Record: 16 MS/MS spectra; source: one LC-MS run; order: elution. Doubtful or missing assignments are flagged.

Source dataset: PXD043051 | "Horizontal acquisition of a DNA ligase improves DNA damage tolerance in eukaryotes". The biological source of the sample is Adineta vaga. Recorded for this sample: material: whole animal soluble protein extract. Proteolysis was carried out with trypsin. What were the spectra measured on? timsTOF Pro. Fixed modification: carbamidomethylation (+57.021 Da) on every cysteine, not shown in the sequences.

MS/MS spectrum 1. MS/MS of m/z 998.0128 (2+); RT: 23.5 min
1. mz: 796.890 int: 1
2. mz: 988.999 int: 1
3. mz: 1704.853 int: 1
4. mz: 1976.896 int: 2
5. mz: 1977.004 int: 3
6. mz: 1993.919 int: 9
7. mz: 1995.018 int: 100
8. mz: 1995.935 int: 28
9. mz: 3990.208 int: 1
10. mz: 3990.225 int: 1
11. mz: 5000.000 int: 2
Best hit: REIVHLQAGQCGNQIGSK
Est. probability: 30%
Next best: REIVHIQAGQCGNQIGSK (confidence 30%)
I/L variants: identical fragment masses.
Peak annotations under the best match: prec (1995.018), prec-H2O++ (988.999), b15 (1704.853)

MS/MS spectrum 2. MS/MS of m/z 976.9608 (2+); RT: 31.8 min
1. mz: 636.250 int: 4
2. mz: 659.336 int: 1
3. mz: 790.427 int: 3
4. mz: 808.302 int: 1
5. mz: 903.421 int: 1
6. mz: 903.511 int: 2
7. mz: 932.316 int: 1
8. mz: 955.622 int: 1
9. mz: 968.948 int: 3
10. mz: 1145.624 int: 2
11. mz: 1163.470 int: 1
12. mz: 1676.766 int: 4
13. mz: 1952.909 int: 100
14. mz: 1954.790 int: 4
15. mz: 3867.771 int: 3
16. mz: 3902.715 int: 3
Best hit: IYDENGDNEISGEEIKK
Est. probability: 60%
Peak annotations: prec (1952.909), y15 (1676.766), y7 (790.427), y8 (903.511), b10 (1163.470)

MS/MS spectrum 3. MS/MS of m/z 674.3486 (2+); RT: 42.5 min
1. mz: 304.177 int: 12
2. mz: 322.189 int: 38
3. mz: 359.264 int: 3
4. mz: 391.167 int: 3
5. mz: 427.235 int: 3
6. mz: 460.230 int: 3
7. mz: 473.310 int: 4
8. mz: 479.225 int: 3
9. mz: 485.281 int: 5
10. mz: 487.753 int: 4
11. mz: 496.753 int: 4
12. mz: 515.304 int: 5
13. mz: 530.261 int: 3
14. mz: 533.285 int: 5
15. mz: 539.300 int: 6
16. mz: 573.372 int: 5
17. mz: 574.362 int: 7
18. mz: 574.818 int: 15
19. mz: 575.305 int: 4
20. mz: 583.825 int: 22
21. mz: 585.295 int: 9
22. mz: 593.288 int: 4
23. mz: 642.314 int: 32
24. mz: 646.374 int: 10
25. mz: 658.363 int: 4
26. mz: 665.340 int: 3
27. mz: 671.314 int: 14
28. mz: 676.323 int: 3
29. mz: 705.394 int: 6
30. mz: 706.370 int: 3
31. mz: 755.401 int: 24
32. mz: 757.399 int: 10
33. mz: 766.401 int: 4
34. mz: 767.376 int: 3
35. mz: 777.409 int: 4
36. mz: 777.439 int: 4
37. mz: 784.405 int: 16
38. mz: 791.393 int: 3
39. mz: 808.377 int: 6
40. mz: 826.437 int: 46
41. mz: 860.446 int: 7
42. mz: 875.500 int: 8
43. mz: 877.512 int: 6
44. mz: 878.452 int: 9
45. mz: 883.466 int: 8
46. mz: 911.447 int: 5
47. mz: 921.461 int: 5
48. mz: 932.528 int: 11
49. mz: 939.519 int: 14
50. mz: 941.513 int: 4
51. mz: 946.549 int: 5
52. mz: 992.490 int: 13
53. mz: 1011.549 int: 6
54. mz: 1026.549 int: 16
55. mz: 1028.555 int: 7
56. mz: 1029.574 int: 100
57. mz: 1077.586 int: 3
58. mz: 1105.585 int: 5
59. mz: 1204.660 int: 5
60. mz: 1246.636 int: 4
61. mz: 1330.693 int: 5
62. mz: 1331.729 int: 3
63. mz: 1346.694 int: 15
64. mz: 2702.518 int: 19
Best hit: TGYSLALGCLHR
Est. probability: 99%
Peak annotations: y7 (826.437), y5 (642.314), y6 (755.401), y9 (1026.549), y8 (939.519), y4 (585.295), y11 (1246.636), b6 (593.288), b7 (706.370), prec-H2O++ (665.340), b4-H2O (391.167)

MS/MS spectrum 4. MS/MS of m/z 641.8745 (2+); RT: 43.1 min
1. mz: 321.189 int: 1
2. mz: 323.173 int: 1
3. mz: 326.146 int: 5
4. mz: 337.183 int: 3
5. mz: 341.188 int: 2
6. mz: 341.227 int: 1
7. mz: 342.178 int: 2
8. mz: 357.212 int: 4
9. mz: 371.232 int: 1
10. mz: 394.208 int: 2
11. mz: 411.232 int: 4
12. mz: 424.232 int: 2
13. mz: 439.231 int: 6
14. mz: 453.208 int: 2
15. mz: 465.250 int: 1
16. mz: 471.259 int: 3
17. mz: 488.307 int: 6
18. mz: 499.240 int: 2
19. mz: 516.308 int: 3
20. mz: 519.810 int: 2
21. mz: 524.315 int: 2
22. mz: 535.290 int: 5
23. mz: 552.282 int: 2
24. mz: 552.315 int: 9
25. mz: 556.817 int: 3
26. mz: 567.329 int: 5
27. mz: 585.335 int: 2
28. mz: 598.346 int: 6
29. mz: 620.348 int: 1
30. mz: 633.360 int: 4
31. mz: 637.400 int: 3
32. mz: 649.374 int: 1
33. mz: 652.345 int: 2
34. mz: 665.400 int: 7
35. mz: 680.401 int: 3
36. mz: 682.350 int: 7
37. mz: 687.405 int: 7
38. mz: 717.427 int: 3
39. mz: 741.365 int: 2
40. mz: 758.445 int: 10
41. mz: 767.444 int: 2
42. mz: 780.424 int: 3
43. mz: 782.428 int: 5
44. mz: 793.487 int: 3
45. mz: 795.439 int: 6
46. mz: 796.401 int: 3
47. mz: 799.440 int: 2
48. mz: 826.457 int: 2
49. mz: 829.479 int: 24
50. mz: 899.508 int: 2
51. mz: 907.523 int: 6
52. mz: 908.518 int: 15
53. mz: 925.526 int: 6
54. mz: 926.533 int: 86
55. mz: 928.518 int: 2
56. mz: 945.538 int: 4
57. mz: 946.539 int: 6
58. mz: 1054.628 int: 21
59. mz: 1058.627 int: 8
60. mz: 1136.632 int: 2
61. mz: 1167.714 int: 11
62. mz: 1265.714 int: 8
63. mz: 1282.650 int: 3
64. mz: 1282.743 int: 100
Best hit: DLKPNNLLIDK
Est. probability: 99%
Peak annotations: prec (1282.743), y8 (926.533), y7 (829.479), y9 (1054.628), b8 (908.518), y10 (1167.714), int(PNNLL) (552.315), int(PNNLLI) (665.400), b6 (682.350), b7 (795.439), y4 (488.307), int(PNNL) (439.231), int(PNN) (326.146), prec-NH3++ (633.360), b3 (357.212), a7 (767.444), int(NNL) (342.178), b10 (1136.632)

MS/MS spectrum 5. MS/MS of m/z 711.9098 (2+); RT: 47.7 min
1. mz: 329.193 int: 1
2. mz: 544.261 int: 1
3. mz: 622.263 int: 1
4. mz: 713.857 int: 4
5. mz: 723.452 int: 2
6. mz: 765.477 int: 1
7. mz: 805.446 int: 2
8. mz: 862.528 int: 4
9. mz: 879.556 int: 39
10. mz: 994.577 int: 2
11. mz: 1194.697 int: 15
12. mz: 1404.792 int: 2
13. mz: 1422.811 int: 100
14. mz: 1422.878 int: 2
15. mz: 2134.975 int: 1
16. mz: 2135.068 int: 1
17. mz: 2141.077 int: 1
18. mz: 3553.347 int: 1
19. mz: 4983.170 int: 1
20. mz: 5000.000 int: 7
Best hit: IDSLDPALIRPGR
Est. probability: 90%
Peak annotations: prec (1422.811), y8 (879.556), y11 (1194.697), y8-NH3 (862.528), y9 (994.577), y3 (329.193), b5 (544.261), y7-NH3 (765.477)

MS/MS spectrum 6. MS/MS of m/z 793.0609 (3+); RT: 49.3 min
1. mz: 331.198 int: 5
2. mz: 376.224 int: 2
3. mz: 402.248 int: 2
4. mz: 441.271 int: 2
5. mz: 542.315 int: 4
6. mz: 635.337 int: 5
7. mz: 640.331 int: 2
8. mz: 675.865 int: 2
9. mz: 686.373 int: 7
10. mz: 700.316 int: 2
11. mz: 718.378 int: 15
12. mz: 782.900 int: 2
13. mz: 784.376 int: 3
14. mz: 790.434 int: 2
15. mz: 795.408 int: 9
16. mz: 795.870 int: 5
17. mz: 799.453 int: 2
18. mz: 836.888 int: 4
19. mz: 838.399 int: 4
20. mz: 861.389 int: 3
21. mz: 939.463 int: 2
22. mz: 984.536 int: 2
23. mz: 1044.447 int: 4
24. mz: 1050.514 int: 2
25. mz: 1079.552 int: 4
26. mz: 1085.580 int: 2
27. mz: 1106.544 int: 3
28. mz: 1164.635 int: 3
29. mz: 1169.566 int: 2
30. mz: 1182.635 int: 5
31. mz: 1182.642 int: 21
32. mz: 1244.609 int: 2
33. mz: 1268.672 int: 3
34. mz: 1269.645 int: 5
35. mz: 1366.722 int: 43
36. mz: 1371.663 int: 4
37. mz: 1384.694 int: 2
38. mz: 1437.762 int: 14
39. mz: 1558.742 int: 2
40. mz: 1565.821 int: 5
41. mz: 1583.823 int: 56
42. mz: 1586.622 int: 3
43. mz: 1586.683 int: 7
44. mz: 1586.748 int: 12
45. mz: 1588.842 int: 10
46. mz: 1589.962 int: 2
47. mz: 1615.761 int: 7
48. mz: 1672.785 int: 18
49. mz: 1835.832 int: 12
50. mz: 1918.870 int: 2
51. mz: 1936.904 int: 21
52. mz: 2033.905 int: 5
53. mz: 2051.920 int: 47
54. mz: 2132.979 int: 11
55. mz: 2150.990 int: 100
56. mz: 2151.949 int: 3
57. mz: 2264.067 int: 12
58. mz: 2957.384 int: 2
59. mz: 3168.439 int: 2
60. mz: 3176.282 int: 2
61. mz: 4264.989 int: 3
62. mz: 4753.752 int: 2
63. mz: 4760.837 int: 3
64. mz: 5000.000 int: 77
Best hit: IIVDTYGGWGAHGGGAFSGKDPSK
Est. probability: 99%
Peak annotations: y22 (2150.990), y21 (2051.920), y20 (1936.904), y18 (1672.785), y7 (718.378), y23 (2264.067), y19 (1835.832), y22-H2O (2132.979), y17 (1615.761), y3 (331.198), y21-H2O (2033.905), y18++ (836.888), b5 (542.315), b4 (441.271), y20-H2O (1918.870), y16 (1558.742), y13 (1244.609), y11 (1050.514)

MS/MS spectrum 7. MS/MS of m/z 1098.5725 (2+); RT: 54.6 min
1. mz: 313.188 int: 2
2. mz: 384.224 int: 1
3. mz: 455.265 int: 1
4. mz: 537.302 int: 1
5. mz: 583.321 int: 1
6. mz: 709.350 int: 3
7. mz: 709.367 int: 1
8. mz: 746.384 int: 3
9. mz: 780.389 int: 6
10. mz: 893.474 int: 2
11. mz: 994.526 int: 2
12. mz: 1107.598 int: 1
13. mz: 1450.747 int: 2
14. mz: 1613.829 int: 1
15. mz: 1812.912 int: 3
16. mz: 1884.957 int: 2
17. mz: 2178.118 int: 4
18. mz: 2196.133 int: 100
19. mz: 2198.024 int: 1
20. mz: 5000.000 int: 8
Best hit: AQIAAQYSGAQLTVAGEDKFK
Est. probability: 90%
Peak annotations: prec (2196.133), b7 (746.384), y17 (1812.912), y8 (893.474), y9 (994.526), y14 (1450.747), b3 (313.188), b19-H2O (1884.957), b6 (583.321), b4 (384.224), y4 (537.302), y15 (1613.829), b5 (455.265), y10 (1107.598)

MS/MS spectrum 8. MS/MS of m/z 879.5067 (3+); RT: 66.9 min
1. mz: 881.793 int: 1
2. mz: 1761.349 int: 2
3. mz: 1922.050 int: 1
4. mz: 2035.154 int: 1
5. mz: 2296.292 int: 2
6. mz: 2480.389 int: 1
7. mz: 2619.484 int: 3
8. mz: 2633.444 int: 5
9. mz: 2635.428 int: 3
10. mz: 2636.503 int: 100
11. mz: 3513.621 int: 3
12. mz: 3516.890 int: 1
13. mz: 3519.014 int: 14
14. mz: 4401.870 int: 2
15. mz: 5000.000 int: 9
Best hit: KNVFIIGATNRPDIIDSAILRPGR
Est. probability: 30%
Next best: KNVFIIGATNRPDILDSAILRPGR (confidence 30%)
I/L variants: identical fragment masses.
Peak annotations under the best match: prec (2636.503), y19 (2035.154), y18 (1922.050)

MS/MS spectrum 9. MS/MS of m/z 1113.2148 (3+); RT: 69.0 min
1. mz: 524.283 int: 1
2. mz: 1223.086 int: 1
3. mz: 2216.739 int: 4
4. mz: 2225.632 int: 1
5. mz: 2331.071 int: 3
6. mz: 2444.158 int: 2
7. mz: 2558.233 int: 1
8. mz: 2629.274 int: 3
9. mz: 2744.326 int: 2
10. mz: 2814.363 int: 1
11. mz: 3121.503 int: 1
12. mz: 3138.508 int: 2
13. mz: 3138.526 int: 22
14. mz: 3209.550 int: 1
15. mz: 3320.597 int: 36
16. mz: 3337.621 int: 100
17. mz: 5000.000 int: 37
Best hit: QAPQVADAILGNNMFTHYDRPHIAQLCEK
Est. probability: 60%
Peak annotations: prec (3337.621), y27 (3138.526), y19 (2331.071), y20 (2444.158), y27-NH3 (3121.503), b5 (524.283), y24 (2814.363), y28 (3209.550)

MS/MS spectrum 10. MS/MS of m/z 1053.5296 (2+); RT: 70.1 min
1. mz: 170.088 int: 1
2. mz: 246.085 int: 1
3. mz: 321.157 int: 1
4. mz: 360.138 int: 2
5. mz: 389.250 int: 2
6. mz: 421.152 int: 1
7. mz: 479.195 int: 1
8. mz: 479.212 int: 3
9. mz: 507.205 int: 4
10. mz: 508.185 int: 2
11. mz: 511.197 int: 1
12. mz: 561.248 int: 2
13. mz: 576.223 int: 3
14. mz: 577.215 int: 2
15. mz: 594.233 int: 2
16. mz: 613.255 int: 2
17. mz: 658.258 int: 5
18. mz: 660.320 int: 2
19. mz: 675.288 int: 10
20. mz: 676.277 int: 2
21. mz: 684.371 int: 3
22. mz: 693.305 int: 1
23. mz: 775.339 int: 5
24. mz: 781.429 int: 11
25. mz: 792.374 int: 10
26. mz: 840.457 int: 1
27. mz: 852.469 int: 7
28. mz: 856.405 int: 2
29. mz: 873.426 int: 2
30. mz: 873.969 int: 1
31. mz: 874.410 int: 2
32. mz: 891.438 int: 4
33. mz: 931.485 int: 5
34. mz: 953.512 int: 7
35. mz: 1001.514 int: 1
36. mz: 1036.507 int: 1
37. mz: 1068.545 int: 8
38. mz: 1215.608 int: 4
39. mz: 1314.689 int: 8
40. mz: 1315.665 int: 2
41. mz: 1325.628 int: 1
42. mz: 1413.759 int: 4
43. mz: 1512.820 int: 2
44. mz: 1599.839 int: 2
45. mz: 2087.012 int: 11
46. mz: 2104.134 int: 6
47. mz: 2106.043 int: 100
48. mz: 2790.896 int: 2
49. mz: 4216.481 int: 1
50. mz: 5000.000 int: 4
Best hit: NMNFSVVVFDTAPTGHTLR
Est. probability: 99%
Peak annotations: prec (2106.043), y7 (781.429), b7 (792.374), b6-H2O (675.288), y10 (1068.545), y12 (1314.689), y8 (852.469), y9 (953.512), b7-NH3 (775.339), y11 (1215.608), b8 (891.438), y13 (1413.759), b4 (507.205), b5-H2O (576.223), y6 (684.371), b5-NH3 (577.215), b8-NH3 (874.410), y14 (1512.820), y15 (1599.839), b8-H2O (873.426), b3 (360.138), b5 (594.233), y3 (389.250), b6-NH3 (676.277), b6 (693.305), y16++ (873.969), b12 (1325.628)

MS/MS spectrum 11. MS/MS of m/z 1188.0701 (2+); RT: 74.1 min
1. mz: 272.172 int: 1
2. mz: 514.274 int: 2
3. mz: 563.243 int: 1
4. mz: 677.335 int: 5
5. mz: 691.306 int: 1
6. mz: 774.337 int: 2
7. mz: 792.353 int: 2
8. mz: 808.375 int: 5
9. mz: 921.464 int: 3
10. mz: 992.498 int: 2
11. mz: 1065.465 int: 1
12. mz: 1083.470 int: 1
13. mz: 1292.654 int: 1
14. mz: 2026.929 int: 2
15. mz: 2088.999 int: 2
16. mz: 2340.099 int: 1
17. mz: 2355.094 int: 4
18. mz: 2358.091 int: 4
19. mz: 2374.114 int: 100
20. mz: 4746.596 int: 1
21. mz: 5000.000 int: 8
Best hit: VGEYNQTGSFGELALMYNQPR isolated at M+1
Est. probability: 90%
Peak annotations: prec (2374.114), y5 (677.335), y6 (808.375), y7 (921.464), b7 (792.353), b7-H2O (774.337), y8 (992.498), y4 (514.274), y18 (2088.999), b6 (691.306), y2 (272.172), b10 (1083.470), b5 (563.243), b10-H2O (1065.465)

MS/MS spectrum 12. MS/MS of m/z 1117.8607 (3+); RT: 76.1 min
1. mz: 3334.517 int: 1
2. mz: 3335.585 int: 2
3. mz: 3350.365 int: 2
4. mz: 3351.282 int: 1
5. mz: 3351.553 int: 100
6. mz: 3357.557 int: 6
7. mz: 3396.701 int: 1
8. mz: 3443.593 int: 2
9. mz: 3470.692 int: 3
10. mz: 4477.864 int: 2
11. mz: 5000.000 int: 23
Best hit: KSELFQEDLYPDTTAEEHAITADEWIDGK
Est. probability: 60%
Peak annotations: prec (3351.553)

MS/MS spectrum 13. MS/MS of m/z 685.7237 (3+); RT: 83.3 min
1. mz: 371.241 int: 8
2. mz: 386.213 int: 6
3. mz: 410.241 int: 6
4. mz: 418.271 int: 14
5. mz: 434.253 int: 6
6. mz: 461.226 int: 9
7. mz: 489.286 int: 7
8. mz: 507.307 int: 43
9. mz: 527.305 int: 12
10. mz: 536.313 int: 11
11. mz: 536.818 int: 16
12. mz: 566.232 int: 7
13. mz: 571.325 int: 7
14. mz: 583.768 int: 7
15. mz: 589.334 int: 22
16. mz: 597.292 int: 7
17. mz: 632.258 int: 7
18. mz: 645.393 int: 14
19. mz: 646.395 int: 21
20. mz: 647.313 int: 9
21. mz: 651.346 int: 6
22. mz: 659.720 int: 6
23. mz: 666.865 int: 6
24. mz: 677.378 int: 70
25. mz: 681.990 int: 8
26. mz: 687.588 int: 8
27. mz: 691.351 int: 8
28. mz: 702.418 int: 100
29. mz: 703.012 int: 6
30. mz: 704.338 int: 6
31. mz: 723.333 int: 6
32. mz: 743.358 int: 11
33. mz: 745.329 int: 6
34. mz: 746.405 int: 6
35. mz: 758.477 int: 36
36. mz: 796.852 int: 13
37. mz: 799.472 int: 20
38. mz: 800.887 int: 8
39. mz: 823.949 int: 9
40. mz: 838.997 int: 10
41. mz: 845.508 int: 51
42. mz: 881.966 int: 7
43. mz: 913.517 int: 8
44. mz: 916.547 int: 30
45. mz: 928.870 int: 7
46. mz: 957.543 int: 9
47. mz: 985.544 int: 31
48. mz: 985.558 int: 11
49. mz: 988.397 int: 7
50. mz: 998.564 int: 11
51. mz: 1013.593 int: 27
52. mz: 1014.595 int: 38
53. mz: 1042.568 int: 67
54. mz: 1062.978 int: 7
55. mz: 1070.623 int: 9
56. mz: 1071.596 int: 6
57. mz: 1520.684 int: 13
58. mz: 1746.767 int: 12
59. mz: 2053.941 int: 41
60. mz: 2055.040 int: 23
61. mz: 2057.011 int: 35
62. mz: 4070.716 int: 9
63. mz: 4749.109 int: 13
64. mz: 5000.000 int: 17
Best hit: KLAEFIPWGPASIQVALSK
Est. probability: 99%
Peak annotations: b6 (702.418), y13++ (677.378), b9 (1042.568), y8 (845.508), y10++ (507.307), y7 (758.477), b8 (985.544), y9 (916.547), y10 (1013.593), b5 (589.334), b7 (799.472), y4 (418.271), y6 (645.393), y11-NH3++ (527.305), y11 (1070.623), b5-H2O (571.325)

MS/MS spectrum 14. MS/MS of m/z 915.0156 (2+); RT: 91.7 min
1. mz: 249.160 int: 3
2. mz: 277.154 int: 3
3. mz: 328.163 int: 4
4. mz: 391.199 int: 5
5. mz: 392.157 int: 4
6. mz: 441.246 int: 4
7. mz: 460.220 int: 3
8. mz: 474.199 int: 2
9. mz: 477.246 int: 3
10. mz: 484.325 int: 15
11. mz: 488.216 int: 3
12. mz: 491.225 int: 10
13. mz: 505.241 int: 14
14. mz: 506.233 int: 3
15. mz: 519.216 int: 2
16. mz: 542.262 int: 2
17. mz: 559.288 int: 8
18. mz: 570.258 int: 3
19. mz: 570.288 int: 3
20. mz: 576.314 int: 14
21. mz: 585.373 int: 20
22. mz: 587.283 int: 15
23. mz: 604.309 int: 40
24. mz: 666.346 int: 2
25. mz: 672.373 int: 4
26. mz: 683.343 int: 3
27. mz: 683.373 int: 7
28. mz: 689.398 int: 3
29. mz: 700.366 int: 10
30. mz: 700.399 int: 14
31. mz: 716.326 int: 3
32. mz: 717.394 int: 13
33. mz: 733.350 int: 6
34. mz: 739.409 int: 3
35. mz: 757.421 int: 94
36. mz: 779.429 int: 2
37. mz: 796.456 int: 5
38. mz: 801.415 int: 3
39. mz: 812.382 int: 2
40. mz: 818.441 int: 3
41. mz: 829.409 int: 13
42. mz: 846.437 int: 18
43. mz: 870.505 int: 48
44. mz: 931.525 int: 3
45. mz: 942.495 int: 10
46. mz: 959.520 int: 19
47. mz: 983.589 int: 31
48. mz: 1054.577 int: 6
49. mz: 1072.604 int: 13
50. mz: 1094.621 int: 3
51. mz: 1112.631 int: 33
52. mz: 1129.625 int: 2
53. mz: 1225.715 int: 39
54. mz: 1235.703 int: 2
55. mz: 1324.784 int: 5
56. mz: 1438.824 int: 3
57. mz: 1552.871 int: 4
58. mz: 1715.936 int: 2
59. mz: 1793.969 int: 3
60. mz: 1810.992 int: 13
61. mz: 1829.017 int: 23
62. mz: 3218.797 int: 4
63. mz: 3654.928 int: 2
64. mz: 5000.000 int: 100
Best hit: IYNNVLELIGDTPLVR
Est. probability: 99%
Peak annotations: y7 (757.421), y8 (870.505), b5 (604.309), y11 (1225.715), y10 (1112.631), y9 (983.589), prec (1829.017), y5 (585.373), b8 (959.520), b7 (846.437), b5-NH3 (587.283), y4 (484.325), a5 (576.314), y6 (700.399), b4 (505.241), b7-NH3 (829.409), b6 (717.394), b9 (1072.604), int(YNNV) (491.225), b6-NH3 (700.366), b8-NH3 (942.495), y6-NH3 (683.373), y12 (1324.784), b3 (391.199), int(NNV) (328.163), y14 (1552.871), int(YNN) (392.157), int(NNVL) (441.246), a4 (477.246), a6 (689.398), y7-H2O (739.409), b4-NH3 (488.216), y13 (1438.824), b2 (277.154), a7 (818.441), a8 (931.525), y10-H2O (1094.621), a2 (249.160), y15 (1715.936), b10 (1129.625)

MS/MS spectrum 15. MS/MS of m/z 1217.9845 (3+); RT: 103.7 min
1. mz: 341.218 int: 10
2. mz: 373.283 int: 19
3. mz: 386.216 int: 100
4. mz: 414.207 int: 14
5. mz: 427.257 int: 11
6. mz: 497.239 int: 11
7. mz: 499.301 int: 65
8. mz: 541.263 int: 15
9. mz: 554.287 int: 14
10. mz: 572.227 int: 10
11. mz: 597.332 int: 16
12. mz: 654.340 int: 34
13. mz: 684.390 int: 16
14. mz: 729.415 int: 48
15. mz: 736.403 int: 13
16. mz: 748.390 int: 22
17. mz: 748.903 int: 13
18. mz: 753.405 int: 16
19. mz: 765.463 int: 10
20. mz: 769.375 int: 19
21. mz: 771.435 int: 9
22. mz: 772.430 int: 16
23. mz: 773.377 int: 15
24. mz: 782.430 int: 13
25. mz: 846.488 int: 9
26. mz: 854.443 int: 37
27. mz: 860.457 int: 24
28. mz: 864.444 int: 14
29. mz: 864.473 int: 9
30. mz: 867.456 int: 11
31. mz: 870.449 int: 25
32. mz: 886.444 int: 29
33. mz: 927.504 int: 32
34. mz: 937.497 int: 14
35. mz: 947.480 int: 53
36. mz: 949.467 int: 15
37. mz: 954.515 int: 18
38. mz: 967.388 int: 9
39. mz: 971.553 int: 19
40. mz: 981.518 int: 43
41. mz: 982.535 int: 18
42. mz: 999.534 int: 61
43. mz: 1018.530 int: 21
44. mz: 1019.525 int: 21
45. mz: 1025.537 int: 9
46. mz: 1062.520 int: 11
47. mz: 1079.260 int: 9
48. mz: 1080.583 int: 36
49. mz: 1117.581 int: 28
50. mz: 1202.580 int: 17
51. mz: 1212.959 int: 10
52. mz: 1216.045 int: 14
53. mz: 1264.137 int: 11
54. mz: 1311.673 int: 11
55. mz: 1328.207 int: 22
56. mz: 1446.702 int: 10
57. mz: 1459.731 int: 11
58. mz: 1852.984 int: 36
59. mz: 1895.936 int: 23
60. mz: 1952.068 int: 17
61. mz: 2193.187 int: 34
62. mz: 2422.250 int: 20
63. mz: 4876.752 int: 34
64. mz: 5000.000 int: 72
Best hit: LTDAGTLVDIPGLNDLMLVQINDIVASMMVLPNR
Est. probability: 90%
Peak annotations: y3 (386.216), y4 (499.301), b10 (999.534), y8 (947.480), y6 (729.415), b10-H2O (981.518), b18 (1852.984), b21 (2193.187), b7-H2O (654.340), b9 (886.444), y10 (1117.581), y7 (860.457), y9 M+1 (1019.525), y9 (1018.530), b23 (2422.250), b19 (1952.068), b8-H2O (753.405), b6-H2O (541.263), y13 (1459.731), int(PGLND) (497.239), int(LVQ) (341.218), b8 (771.435)

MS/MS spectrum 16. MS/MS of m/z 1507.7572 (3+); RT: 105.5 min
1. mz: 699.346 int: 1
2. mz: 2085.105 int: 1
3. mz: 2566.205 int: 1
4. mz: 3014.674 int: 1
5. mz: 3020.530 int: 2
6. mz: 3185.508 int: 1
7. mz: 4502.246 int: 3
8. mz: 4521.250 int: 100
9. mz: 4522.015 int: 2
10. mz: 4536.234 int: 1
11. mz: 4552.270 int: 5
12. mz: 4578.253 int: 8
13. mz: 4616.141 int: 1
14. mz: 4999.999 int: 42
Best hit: EGINWVFVDFGMDLQACLDLIEKPMGILSILEEECIVPK
Est. probability: 60%
Peak annotations: prec (4521.250), b6 (699.346), b22 (2566.205), y18 (2085.105)